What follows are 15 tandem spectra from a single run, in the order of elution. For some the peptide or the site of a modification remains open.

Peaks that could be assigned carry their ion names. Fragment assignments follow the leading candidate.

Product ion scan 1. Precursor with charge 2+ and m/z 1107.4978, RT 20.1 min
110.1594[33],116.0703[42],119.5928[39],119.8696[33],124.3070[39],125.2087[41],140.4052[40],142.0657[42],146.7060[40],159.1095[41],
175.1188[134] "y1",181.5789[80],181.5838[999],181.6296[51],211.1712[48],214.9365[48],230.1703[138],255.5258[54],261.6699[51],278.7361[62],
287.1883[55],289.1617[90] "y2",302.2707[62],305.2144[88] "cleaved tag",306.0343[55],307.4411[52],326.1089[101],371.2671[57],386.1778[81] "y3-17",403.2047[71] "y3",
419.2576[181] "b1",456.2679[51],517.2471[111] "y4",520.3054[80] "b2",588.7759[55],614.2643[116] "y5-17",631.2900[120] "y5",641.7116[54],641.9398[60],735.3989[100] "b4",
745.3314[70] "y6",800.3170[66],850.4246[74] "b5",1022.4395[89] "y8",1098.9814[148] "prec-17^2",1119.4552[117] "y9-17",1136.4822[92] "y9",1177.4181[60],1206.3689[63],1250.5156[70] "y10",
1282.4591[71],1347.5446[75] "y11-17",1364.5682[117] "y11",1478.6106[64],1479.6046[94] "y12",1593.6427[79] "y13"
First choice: (tmtpro)-NTTNN(deam)NNNYNNNNNNR
ID confidence: fairly confident
Other candidates: (tmtpro)-NTTN(deam)NNNNYNNNNNNR, doubtful
The doubt is over which residue is modified.
Molecular formula: C79[13C]7H133N31[15N]2O36 | Mass error: +2.0 ppm | Backbone bonds with an ion: 14 of 15 | Measured neutral mass: 2212.981 Da

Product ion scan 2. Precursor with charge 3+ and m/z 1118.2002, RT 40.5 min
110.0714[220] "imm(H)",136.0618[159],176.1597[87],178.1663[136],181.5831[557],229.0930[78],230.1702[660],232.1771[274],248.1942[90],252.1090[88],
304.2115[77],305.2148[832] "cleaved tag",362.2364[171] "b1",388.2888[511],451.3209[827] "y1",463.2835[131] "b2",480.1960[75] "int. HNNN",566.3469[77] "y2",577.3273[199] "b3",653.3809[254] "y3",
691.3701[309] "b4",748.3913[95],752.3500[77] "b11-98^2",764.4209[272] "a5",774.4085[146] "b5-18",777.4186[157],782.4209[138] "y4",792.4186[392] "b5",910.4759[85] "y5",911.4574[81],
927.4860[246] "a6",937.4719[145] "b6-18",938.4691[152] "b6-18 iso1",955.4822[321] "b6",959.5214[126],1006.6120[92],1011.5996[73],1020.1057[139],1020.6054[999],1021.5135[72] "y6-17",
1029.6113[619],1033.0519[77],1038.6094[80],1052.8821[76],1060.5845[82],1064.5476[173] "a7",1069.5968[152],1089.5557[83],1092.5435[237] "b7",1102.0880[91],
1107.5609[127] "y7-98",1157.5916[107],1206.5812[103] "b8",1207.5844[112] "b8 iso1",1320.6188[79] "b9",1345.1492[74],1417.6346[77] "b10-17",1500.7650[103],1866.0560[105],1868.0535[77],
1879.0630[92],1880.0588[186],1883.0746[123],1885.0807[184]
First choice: (tmtpro)-GTNNTYHNNNS(ph)IK(tmtpro)S(ph)QQESDK(tmtpro) with an M+1 precursor
ID confidence: confident
Molecular formula: C115[13C]21H220N34[15N]6O53P2 | Backbone bonds with an ion: 14 of 19 | Measured neutral mass: 3351.579 Da (M+1 peak)

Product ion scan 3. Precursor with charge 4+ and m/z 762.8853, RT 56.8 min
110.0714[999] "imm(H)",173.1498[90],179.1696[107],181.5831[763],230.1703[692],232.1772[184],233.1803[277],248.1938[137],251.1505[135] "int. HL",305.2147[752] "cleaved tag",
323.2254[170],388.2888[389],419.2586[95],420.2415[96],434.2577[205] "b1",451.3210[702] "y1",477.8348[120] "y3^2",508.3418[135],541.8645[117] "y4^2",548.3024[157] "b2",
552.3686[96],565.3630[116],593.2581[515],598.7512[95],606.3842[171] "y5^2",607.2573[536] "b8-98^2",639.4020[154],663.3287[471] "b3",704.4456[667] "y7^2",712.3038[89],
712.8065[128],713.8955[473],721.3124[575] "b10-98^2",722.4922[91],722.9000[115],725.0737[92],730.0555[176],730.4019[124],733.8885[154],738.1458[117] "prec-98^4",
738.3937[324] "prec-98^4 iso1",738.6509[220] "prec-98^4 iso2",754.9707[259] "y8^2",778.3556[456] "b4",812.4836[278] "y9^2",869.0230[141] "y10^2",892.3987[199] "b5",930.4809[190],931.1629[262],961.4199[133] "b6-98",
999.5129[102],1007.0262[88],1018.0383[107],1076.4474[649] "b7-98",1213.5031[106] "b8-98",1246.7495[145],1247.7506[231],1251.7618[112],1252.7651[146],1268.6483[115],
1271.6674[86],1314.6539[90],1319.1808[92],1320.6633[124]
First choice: (tmtpro)-ENDDNS(ph)DHLDTPVEQAK(tmtpro)K(tmtpro) with an M+1 precursor
ID confidence: confident
Molecular formula: C107[13C]21H207N28[15N]6O48P | Backbone bonds with an ion: 13 of 17 | Measured neutral mass: 3047.512 Da (M+1 peak)

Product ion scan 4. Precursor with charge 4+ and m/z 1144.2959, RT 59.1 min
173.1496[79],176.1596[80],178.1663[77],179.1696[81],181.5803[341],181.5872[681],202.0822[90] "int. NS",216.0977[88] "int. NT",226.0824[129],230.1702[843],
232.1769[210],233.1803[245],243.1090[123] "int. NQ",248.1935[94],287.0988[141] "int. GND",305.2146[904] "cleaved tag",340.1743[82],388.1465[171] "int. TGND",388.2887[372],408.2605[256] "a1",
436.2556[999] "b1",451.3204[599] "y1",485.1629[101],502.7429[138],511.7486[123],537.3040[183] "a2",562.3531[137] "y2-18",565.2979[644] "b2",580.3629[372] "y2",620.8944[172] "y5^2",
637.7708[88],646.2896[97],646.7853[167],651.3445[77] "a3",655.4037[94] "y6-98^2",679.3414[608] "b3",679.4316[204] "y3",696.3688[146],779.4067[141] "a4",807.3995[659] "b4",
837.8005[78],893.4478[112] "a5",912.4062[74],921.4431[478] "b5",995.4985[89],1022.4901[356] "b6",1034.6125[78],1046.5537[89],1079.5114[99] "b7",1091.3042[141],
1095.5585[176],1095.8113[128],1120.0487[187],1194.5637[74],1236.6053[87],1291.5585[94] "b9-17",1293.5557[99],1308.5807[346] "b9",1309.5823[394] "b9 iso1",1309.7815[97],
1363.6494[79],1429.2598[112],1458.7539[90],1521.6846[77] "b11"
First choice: (tmtpro)-MENQNTGNDVNSGNSENAEK(tmtpro)S(ph)EQS(ph)EK(tmtpro)VEK(tmtpro) with an M+1 precursor
ID confidence: doubtful
Other candidates: (tmtpro)-MENQNTGNDVNSGNS(ph)ENAEK(tmtpro)SEQS(ph)EK(tmtpro)VEK(tmtpro) with an M+1 precursor, doubtful; (tmtpro)-MENQNTGNDVNS(ph)GNSENAEK(tmtpro)SEQS(ph)EK(tmtpro)VEK(tmtpro) with an M+1 precursor, doubtful
The doubt is over which residue is modified.
Measured neutral mass: 4573.154 Da (M+1 peak)

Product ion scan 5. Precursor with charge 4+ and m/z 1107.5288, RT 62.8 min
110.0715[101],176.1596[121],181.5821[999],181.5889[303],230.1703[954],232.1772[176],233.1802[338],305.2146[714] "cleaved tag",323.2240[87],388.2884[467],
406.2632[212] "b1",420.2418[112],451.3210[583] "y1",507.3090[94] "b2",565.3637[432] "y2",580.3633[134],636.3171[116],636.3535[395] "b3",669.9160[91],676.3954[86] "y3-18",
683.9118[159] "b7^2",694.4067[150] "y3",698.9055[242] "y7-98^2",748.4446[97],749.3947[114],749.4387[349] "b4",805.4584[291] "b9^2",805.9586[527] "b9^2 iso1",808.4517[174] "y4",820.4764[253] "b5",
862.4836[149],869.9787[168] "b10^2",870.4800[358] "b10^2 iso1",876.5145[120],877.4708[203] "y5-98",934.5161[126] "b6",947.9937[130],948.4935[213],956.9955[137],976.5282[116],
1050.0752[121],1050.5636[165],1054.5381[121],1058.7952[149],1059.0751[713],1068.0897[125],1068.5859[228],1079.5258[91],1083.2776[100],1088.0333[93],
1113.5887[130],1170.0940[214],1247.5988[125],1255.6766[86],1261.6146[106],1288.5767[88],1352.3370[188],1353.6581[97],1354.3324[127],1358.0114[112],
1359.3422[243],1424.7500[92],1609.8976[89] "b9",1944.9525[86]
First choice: (tmtpro)-TTELANK(tmtpro)QDEPQEENGNEDT(ph)SK(tmtpro)S(ph)NENK(tmtpro) with an M+1 precursor
ID confidence: tentative
Other candidates: (tmtpro)-TTELANK(tmtpro)QDEPQEEN(deam)GNEDT(ph)S(ph)K(tmtpro)SNENK(tmtpro), doubtful; (tmtpro)-TTELANK(tmtpro)QDEPQEENGNEDTS(ph)K(tmtpro)S(ph)NENK(tmtpro) with an M+1 precursor, doubtful
Measured neutral mass: 4426.086 Da (M+1 peak)

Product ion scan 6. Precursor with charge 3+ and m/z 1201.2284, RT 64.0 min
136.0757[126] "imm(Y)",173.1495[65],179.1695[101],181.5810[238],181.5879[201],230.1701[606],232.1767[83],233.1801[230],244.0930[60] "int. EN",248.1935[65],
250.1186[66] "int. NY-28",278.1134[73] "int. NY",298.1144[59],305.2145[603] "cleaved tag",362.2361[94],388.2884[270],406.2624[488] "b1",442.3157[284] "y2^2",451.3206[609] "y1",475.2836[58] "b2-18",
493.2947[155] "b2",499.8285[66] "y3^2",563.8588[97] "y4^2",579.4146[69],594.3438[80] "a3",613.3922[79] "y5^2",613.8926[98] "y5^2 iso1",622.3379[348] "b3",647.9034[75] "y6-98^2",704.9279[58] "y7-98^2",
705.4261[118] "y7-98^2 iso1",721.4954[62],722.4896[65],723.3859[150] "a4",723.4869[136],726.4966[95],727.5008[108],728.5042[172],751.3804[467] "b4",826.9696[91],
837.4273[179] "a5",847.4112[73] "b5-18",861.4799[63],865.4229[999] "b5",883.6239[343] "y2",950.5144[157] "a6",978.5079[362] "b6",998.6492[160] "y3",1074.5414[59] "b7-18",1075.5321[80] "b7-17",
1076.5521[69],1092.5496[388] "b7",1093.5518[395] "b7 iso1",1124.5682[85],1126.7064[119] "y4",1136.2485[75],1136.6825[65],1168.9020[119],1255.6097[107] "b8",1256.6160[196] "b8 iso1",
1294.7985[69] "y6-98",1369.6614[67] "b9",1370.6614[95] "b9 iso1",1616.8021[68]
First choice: (tmtpro)-TSEENINYNSNNS(ph)NENS(ph)VQDK(tmtpro)K(tmtpro) with an M+1 precursor
ID confidence: tentative
Other candidates: (tmtpro)-TSEENINYNS(ph)NNSNENS(ph)VQDK(tmtpro)K(tmtpro) with an M+1 precursor, tentative
The doubt is over which residue is modified.
Measured neutral mass: 3600.663 Da (M+1 peak)

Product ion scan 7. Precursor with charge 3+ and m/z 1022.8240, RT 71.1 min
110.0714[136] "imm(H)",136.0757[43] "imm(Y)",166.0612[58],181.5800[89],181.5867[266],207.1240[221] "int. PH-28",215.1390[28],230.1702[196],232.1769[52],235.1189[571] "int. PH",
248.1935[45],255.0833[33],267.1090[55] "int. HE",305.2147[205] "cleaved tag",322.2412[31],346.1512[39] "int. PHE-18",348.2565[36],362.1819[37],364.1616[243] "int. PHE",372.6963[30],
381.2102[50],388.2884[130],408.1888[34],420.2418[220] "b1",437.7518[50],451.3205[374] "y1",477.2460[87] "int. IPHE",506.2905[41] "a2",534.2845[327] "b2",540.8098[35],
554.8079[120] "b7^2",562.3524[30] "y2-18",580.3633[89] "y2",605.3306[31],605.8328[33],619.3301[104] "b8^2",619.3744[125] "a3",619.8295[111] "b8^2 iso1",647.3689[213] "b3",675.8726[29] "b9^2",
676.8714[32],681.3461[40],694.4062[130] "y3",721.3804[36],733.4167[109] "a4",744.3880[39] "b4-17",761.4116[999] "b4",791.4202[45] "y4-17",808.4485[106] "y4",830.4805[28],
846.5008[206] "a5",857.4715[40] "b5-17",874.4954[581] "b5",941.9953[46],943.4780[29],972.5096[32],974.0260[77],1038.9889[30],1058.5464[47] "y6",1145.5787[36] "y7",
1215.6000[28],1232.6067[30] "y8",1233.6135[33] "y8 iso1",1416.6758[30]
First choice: (tmtpro)-DNINIPHEIS(ph)NSNSSSYNNEK(tmtpro) with an M+2 precursor
ID confidence: tentative
Other candidates: (tmtpro)-DNINIPHEISNS(ph)NSSSYNNEK(tmtpro) with an M+2 precursor, tentative
The doubt is over which residue is modified.
Measured neutral mass: 3065.450 Da (M+2 peak)

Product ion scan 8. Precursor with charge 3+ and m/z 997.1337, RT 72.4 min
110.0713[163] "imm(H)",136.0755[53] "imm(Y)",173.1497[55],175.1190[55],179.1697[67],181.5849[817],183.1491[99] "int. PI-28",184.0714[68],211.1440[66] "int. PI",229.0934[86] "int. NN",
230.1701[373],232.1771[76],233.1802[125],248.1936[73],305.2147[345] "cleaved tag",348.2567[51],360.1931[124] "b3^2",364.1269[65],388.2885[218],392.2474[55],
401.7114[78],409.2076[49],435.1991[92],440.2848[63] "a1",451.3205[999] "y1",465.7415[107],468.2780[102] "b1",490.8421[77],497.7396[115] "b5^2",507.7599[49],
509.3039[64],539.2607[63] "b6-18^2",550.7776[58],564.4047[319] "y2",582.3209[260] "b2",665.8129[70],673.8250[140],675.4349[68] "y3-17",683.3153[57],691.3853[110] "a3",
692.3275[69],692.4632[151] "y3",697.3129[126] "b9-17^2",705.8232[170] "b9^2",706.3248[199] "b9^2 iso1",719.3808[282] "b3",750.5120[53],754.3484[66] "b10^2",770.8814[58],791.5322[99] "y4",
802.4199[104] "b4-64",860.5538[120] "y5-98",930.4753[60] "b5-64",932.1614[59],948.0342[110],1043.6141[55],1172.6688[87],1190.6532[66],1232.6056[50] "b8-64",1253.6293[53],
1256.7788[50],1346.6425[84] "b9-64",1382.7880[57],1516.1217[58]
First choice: (tmtpro)-YNHM(ox)QTSNNPIES(ph)NS(ph)VQIK(tmtpro) with an M+1 precursor
ID confidence: fairly confident
Molecular formula: C108[13C]14H198N30[15N]4O46P2S | Backbone bonds with an ion: 10 of 18 | Measured neutral mass: 2988.379 Da (M+1 peak)

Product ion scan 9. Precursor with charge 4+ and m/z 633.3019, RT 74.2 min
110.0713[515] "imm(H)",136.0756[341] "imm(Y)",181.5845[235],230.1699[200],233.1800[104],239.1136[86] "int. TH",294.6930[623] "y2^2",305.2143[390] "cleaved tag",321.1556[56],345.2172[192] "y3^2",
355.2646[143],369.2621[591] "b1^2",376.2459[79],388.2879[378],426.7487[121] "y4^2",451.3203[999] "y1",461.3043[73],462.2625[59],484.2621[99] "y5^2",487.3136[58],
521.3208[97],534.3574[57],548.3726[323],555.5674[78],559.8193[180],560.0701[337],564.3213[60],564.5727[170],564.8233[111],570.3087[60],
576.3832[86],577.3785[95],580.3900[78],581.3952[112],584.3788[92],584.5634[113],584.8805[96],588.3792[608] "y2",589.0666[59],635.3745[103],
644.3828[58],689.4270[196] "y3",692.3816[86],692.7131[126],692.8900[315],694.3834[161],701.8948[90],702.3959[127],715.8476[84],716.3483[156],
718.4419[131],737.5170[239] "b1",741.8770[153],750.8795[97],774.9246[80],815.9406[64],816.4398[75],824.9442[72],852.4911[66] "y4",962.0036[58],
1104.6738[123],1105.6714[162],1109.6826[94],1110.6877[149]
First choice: (tmtpro)-K(tmtpro)PS(ph)S(ph)S(ph)LDDYTHK(tmtpro)
ID confidence: leaning
Measured neutral mass: 2529.178 Da

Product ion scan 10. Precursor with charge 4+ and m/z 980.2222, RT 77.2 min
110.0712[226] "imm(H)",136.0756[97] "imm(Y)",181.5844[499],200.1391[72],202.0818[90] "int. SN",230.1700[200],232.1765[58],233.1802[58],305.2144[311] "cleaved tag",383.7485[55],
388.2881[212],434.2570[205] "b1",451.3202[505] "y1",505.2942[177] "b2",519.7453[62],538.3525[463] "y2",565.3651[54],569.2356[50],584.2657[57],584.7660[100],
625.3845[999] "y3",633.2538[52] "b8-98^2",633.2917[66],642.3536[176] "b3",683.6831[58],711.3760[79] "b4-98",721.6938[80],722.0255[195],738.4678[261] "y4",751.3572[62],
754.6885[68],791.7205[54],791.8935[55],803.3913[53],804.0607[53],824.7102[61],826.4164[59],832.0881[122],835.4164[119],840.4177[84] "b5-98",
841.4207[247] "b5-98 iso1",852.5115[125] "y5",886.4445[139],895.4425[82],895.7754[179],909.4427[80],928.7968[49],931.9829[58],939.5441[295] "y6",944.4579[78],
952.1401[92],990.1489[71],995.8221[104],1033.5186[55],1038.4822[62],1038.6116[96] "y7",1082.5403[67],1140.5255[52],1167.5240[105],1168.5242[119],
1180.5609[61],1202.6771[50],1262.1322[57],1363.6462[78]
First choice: (tmtpro)-EAHS(ph)ES(ph)EEPVHK(tmtpro)NDGSTLYVSNLSSK(tmtpro) with an M+1 precursor
ID confidence: leaning
Other candidates: (tmtpro)-EAHS(ph)ESEEPVHK(tmtpro)N(deam)DGS(ph)TLYVSNLSSK(tmtpro), doubtful
Measured neutral mass: 3916.860 Da (M+1 peak)

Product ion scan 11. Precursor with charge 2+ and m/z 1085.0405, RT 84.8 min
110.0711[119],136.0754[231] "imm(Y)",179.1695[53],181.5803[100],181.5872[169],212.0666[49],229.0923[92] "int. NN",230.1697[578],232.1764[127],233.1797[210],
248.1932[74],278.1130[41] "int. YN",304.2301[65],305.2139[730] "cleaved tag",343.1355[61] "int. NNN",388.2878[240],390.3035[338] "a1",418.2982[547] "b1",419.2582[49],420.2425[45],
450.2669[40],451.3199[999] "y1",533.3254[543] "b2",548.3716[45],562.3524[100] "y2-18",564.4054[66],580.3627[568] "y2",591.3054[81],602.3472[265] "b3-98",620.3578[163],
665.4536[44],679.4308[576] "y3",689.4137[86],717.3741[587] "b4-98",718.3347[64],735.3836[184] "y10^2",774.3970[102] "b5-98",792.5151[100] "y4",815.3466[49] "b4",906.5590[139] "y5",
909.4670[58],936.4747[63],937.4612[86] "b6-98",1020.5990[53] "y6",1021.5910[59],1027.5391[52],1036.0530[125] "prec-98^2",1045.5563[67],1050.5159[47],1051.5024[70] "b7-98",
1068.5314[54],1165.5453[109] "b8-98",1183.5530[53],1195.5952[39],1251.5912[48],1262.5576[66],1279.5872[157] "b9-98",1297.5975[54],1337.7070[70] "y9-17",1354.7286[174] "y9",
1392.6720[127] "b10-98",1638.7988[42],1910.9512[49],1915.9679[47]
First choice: (tmtpro)-IDS(ph)N(deam)GYNNNIVEK(tmtpro)
ID confidence: fairly confident
Molecular formula: C78[13C]14H148N19[15N]4O34P | Mass error: +0.8 ppm | Backbone bonds with an ion: 10 of 12 | Measured neutral mass: 2168.066 Da

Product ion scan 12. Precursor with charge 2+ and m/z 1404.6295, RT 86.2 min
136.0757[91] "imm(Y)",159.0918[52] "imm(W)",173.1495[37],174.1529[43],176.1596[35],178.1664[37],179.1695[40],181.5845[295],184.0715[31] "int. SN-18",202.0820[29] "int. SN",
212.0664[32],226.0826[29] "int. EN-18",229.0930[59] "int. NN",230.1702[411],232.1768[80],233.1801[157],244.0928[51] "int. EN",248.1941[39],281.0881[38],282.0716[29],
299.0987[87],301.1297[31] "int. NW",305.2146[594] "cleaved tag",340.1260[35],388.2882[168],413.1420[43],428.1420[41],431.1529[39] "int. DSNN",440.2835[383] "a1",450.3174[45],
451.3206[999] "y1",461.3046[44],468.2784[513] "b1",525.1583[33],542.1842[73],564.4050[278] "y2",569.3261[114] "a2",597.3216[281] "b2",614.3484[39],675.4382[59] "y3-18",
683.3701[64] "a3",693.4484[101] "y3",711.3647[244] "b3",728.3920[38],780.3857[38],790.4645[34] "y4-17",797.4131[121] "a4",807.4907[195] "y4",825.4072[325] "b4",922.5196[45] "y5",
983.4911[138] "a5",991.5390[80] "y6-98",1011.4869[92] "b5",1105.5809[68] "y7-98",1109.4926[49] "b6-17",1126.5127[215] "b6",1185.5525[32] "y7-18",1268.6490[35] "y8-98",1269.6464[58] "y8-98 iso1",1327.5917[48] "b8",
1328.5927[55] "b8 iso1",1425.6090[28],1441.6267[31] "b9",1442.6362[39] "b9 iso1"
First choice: (tmtpro)-YENNWDSNNYNS(ph)DNEIK(tmtpro) with an M+1 precursor
ID confidence: confident
Molecular formula: C105[13C]14H174N27[15N]4O45P | Backbone bonds with an ion: 13 of 16 | Measured neutral mass: 2807.244 Da (M+1 peak)

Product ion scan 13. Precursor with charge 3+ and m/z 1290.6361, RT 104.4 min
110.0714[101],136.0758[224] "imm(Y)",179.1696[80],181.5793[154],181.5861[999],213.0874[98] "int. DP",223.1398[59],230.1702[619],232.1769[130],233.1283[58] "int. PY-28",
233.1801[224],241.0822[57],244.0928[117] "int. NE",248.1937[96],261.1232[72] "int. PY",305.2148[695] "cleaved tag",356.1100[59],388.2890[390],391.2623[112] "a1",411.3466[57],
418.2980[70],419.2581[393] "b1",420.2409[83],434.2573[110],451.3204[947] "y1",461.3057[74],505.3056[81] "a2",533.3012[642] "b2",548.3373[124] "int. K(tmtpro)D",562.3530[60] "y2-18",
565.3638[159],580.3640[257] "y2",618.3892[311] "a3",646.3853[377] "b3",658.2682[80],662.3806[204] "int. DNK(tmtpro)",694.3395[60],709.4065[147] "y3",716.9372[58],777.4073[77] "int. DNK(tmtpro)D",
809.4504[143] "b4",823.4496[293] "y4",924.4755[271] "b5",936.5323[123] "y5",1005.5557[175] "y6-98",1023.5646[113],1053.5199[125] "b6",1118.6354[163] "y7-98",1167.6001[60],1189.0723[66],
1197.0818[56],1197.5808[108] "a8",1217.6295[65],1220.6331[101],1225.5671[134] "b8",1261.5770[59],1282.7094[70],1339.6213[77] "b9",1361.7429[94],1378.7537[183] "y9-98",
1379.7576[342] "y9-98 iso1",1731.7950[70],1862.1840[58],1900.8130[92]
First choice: (tmtpro)-NNIYDEGDNLYDNK(tmtpro)DPYIS(ph)INEEK(tmtpro) with an M+2 precursor
ID confidence: confident
Molecular formula: C148[13C]21H259N34[15N]6O60P | Backbone bonds with an ion: 13 of 23 | Measured neutral mass: 3868.886 Da (M+2 peak)

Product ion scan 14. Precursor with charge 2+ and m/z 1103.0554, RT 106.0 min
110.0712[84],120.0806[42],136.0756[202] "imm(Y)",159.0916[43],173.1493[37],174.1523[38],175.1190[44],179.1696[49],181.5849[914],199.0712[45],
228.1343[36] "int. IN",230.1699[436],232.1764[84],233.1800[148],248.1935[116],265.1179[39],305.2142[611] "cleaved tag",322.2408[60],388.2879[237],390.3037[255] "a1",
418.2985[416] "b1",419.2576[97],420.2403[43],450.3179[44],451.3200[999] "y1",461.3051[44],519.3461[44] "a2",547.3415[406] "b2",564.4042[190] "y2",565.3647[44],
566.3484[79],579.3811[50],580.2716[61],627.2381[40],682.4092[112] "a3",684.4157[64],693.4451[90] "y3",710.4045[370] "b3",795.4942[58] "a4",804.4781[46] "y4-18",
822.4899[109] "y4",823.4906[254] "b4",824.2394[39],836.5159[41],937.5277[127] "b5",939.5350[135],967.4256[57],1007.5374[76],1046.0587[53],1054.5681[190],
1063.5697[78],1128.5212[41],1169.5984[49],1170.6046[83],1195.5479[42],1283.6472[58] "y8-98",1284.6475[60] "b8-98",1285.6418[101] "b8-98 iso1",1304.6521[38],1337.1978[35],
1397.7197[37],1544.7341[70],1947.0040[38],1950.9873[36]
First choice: (tmtpro)-IEYINYS(ph)DEEIK(tmtpro) with an M+1 precursor
ID confidence: confident
Molecular formula: C84[13C]14H153N16[15N]4O34P | Backbone bonds with an ion: 9 of 11 | Measured neutral mass: 2204.096 Da (M+1 peak)

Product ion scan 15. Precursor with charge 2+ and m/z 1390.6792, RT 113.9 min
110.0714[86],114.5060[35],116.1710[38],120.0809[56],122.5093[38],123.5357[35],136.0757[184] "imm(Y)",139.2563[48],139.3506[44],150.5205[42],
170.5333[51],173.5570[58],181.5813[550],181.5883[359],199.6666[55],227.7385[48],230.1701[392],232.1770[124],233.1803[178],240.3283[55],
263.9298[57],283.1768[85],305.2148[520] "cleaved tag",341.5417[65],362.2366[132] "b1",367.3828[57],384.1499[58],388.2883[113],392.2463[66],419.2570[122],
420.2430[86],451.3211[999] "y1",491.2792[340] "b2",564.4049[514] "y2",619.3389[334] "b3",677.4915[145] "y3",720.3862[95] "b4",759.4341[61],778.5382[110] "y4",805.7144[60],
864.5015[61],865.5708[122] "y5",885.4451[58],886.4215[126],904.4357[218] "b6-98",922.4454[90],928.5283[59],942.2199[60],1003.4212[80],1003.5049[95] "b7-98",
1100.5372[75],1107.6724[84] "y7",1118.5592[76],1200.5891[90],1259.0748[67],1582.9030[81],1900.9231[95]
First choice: (tmtpro)-GEQTS(ph)DVNT(ph)LYNQSTILK(tmtpro) with an M+1 precursor
ID confidence: tentative
Other candidates: (tmtpro)-GEQTS(ph)DVNTLY(ph)NQSTILK(tmtpro) with an M+1 precursor, doubtful; (tmtpro)-GEQTSDVNT(ph)LY(ph)NQSTILK(tmtpro) with an M+1 precursor, doubtful
The doubt is over which residue is modified.
Measured neutral mass: 2779.344 Da (M+1 peak)

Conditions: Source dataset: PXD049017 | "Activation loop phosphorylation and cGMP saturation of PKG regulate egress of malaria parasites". Organism of origin: Plasmodium falciparum 3D7. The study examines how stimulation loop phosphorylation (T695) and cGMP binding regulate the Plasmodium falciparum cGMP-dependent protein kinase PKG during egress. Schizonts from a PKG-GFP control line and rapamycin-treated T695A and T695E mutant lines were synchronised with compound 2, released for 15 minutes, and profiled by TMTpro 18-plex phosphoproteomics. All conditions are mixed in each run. Protein digestion was performed with trypsin. Instrument = Orbitrap Eclipse; fragmentation = HCD.